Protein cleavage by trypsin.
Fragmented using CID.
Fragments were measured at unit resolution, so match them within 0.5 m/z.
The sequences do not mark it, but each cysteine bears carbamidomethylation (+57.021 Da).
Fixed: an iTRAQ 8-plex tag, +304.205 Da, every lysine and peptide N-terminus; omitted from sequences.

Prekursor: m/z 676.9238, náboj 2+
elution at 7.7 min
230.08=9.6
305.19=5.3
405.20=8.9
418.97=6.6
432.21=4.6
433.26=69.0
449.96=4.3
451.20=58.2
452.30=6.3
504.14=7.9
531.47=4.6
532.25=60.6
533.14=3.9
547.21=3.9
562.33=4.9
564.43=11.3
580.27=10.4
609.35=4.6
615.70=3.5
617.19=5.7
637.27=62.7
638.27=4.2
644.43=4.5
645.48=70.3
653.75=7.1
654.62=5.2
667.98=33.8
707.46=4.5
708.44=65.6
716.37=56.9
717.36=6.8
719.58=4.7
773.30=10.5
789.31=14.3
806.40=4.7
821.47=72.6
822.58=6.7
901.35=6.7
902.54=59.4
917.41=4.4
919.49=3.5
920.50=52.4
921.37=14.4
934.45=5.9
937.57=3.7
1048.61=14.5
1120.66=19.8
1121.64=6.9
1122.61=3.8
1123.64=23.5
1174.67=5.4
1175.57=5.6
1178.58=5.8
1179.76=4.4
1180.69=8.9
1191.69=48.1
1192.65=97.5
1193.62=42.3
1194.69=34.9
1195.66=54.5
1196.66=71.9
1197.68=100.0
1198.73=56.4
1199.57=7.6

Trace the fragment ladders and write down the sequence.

The neutral mass of the precursor (m/z 676.9238, 2+) is 1351.833 Da.

y ions, from the C-terminus, starting at water plus a proton (19.018):
y1 451.20: +432.18 = K(+304.21)
y2 580.27: +129.07 = E
y3 637.27: +57.00 = G
y4 708.44: +71.17 = A
y5 821.47: +113.03 = L/I
y6 920.50: +99.03 = V
Last y ion to whole peptide (MH+): 432.34 = Q with the terminal +304.21

b ions read from the N-terminal end; the starting point is a proton (1.007):
b1 433.26: +432.25 = Q with the terminal +304.21
b2 532.25: +98.99 = V
b3 645.48: +113.23 = L/I
b4 716.37: +70.89 = A
b5 773.30: +56.93 = G
b6 902.54: +129.24 = E
Interval from the last b ion to the full peptide (MH+ less H2O): 432.29 = K(+304.21)

Calculated mass 1351.828 Da; matched peptide QVLAGEK. Caveat: nothing in these steps tells L from I.

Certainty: very strong, 99%
Annotated peaks: y1 at 451.20 | y2 at 580.27 | y3 at 637.27 | y4 at 708.44 | y5 at 821.47 | y6 at 920.50 | b1 at 433.26 | b2 at 532.25 | b3 at 645.48 | b4 at 716.37 | b5 at 773.30 | b6 at 902.54 | y2-H2O at 562.33 | a1 at 405.20 | precursor-H2O++ at 667.98 | y1 13C at 452.30 | b2 13C at 533.14 | y3 13C at 638.27 | b4 13C at 717.36 | y5 13C at 822.58 | y6 13C at 921.37